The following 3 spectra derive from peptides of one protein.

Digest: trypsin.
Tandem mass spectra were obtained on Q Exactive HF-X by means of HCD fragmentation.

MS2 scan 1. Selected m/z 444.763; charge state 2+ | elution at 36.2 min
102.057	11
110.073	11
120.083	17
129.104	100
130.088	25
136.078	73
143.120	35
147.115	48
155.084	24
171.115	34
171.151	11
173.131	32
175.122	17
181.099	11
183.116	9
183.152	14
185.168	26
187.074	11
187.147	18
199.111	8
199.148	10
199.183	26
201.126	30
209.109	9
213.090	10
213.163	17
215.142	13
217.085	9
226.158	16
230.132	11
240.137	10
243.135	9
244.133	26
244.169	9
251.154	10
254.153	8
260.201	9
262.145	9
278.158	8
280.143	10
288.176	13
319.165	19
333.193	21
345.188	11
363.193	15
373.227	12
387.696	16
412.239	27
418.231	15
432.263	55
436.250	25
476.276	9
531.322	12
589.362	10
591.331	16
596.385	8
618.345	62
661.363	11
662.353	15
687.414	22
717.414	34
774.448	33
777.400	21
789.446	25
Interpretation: VAELLSEK, probability 0.99
Ions assigned:
102.057	11	immonium E
110.073	11	?
120.083	17	?
129.104	100	y1-H2O
130.088	25	y1-NH3
136.078	73	?
143.120	35	a2
147.115	48	y1
155.084	24	?
171.115	34	b2
171.151	11	?
173.131	32	?
175.122	17	?
181.099	11	?
183.116	9	?
183.152	14	?
185.168	26	?
187.074	11	?
187.147	18	?
199.111	8	?
199.148	10	?
199.183	26	?
201.126	30	?
209.109	9	?
213.090	10	?
213.163	17	?
215.142	13	?
217.085	9	?
226.158	16	?
230.132	11	y4-NH3^2
240.137	10	?
243.135	9	?
244.133	26	?
244.169	9	?
251.154	10	?
254.153	8	?
260.201	9	?
262.145	9	?
278.158	8	?
280.143	10	?
288.176	13	?
319.165	19	?
333.193	21	?
345.188	11	?
363.193	15	y3
373.227	12	?
387.696	16	?
412.239	27	?
418.231	15	?
432.263	55	?
436.250	25	parent-NH3^2
476.276	9	y4
531.322	12	?
589.362	10	y5
591.331	16	?
596.385	8	?
618.345	62	?
661.363	11	?
662.353	15	?
687.414	22	?
717.414	34	?
774.448	33	?
777.400	21	?
789.446	25	y7

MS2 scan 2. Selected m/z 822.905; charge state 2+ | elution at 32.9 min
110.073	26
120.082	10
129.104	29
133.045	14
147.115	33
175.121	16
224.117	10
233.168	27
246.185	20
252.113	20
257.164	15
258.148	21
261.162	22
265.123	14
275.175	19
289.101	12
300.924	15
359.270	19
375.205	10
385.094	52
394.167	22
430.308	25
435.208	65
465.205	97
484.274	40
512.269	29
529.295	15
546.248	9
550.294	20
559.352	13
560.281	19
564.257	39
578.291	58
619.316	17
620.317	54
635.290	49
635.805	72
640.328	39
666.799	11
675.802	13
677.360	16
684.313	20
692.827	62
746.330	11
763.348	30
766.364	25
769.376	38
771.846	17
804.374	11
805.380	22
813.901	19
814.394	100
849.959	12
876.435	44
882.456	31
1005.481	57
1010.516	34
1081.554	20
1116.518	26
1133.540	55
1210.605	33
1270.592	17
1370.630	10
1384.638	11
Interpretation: LFNHQELQAEC(cam)QK, probability 0.99
Ions assigned:
110.073	26	immonium H
120.082	10	immonium F
129.104	29	y1-H2O
133.045	14	immonium C(cam)
147.115	33	y1
175.121	16	?
224.117	10	internal-NH-CO
233.168	27	a2
246.185	20	?
252.113	20	internal-NH
257.164	15	y2-H2O
258.148	21	y2-NH3
261.162	22	b2
265.123	14	?
275.175	19	y2
289.101	12	internal-C(cam)Q
300.924	15	?
359.270	19	?
375.205	10	b3
385.094	52	?
394.167	22	?
430.308	25	?
435.208	65	y3
465.205	97	?
484.274	40	a4
512.269	29	b4
529.295	15	?
546.248	9	y4-H2O
550.294	20	?
559.352	13	?
560.281	19	?
564.257	39	y4
578.291	58	?
619.316	17	?
620.317	54	?
635.290	49	y5
635.805	72	y10^2
640.328	39	b5
666.799	11	?
675.802	13	?
677.360	16	?
684.313	20	y11-NH3^2
692.827	62	y11^2
746.330	11	y6-NH3
763.348	30	y6
766.364	25	y12^2
769.376	38	b6
771.846	17	?
804.374	11	?
805.380	22	?
813.901	19	parent-H2O^2
814.394	100	parent-NH3^2
849.959	12	?
876.435	44	y7
882.456	31	b7
1005.481	57	y8
1010.516	34	b8
1081.554	20	b9
1116.518	26	y9-NH3
1133.540	55	y9
1210.605	33	b10
1270.592	17	y10
1370.630	10	b11
1384.638	11	y11

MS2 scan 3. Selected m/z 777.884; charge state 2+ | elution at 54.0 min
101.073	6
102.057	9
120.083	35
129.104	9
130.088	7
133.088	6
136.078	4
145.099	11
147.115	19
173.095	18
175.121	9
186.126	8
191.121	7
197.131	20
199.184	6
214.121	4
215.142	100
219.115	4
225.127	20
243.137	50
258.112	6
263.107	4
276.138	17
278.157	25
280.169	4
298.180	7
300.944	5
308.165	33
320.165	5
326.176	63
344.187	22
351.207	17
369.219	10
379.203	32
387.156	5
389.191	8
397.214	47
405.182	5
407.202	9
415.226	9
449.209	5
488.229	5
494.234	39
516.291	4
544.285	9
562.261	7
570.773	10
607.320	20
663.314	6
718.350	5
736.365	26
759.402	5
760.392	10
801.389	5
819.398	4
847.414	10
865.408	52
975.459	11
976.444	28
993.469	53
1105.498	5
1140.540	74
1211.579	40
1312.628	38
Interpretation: ELTAFQEELSEMK, probability 0.99
Ions assigned:
101.073	6	immonium Q
102.057	9	a1
120.083	35	immonium F
129.104	9	y1-H2O
130.088	7	y1-NH3
133.088	6	?
136.078	4	?
145.099	11	internal-TA-CO
147.115	19	y1
173.095	18	internal-TA
175.121	9	?
186.126	8	?
191.121	7	internal-AF-CO
197.131	20	?
199.184	6	?
214.121	4	?
215.142	100	a2
219.115	4	internal-AF
225.127	20	b2-H2O
243.137	50	b2
258.112	6	internal-QE
263.107	4	?
276.138	17	internal-FQ
278.157	25	y2
280.169	4	?
298.180	7	?
300.944	5	?
308.165	33	?
320.165	5	internal-TAF
326.176	63	b3-H2O
344.187	22	b3
351.207	17	?
369.219	10	?
379.203	32	?
387.156	5	internal-QEE
389.191	8	y3-H2O
397.214	47	b4-H2O
405.182	5	internal-FQE
407.202	9	y3
415.226	9	b4
449.209	5	?
488.229	5	y8-H2O^2
494.234	39	y4
516.291	4	?
544.285	9	b5-H2O
562.261	7	y9-NH3^2
570.773	10	y9^2
607.320	20	y5
663.314	6	?
718.350	5	y6-H2O
736.365	26	y6
759.402	5	?
760.392	10	?
801.389	5	b7-H2O
819.398	4	b7
847.414	10	?
865.408	52	y7
975.459	11	y8-H2O
976.444	28	y8-NH3
993.469	53	y8
1105.498	5	?
1140.540	74	y9
1211.579	40	y10
1312.628	38	y11

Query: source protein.
Chromosome partition protein Smc (smc, A0A7Z8CXQ5, Carnobacterium divergens).

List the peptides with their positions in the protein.
ELTAFQEELSEMK (247-259), LFNHQELQAECQK (452-464), VAELLSEK (876-883).

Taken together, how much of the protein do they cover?
Out of 1192 residues, 34; that is 3%.